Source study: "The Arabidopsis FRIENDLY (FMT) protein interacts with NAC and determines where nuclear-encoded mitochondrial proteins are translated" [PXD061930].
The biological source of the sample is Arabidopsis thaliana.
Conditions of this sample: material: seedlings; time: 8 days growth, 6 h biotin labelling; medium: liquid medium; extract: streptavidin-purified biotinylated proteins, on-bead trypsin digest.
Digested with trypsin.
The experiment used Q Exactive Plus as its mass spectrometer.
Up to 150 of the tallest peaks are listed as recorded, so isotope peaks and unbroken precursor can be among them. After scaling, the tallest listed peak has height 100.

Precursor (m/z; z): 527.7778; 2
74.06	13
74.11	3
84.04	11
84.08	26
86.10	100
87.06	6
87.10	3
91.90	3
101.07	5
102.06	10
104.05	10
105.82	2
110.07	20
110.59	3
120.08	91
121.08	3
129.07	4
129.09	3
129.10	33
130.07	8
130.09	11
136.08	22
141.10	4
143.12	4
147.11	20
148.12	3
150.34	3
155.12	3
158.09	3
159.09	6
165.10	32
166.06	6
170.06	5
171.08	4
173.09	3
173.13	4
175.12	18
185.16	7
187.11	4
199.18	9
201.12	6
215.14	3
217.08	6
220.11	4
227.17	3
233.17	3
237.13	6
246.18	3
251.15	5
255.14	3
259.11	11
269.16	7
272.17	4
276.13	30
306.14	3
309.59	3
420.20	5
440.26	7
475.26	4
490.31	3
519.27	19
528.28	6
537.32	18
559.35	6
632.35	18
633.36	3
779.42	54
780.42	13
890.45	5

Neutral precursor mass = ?
The m/z less the proton mass (1.00728), all multiplied by 2, is 1053.541 Da.

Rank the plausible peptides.
FQFIVMNR [99%]

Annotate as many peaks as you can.
84.04: Imm-Q-NH3
86.10: Imm-L/I
87.06: Imm-N
87.10: Imm-L/I isotope
101.07: Imm-Q
104.05: Imm-M
120.08: Imm-F
121.08: Imm-F isotope
158.09: y1-NH3
175.12: y1
259.11: b2-NH3
276.13: b2
420.20: y3
519.27: y4
632.35: y5
633.36: y5 isotope
779.42: y6
780.42: y6 isotope
890.45: y7-NH3

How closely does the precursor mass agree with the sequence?
Since the calculated m/z is 527.7788, the error works out to -1.8 ppm.

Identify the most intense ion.
Peak m/z 86.10 -> Imm-L/I: the immonium ion of leucine or isoleucine.